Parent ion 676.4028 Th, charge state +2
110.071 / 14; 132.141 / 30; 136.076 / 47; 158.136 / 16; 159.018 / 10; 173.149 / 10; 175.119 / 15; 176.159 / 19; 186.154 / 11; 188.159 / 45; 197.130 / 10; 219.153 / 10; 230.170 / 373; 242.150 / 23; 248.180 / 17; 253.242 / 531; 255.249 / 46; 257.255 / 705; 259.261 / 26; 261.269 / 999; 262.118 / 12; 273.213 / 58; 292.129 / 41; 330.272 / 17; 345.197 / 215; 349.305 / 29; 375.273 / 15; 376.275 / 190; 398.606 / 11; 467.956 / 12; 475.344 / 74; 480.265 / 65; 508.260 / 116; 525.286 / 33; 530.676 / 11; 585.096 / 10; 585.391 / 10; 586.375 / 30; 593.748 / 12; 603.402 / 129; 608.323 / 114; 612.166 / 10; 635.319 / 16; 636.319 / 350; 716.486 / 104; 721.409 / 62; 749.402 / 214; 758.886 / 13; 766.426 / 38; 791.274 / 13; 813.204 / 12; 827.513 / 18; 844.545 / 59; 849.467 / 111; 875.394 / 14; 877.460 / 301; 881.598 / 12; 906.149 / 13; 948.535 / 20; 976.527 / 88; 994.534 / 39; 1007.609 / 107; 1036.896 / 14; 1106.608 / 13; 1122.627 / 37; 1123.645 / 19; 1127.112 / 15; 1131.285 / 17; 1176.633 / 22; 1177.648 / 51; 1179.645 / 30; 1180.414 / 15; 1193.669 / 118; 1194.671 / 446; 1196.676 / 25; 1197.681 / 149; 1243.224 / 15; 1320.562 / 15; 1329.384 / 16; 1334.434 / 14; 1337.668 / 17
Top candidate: [+229.1629]-DYQLQVK[+229.1629]
Conf.: 50%
Other possibilities: [+229.1629]-DYQIQVK[+229.1629] (50%)
The I/L forms fit the peaks equally well.
Fragment annotation, taking the likeliest candidate:
230.170,whole tag
636.319,b3+
877.460,b5+
345.197,b1+
749.402,b4+
376.275,y1+
603.402,y3+
508.260,b2+
608.323,a3+
849.467,a5+
1007.609,y6+
716.486,y4+
976.527,b6+
475.344,y2+
480.265,a2+
721.409,a4+
844.545,y5+
136.076,immonium Y
586.375,y3-NH3+
948.535,a6+
827.513,y5-NH3+
585.391,y3-H2O+

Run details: Sample origin: Mytilus galloprovincialis. The sample: run type: fraction series; material: gills; mixed conditions: control, solvent control (acetone) and TDCPP 10 µg/L at 7 and 28 days; extract: high pH reversed-phase peptide fraction; fraction: fraction 4. Proteolytic enzyme: trypsin. Which instrument? LTQ Orbitrap Elite.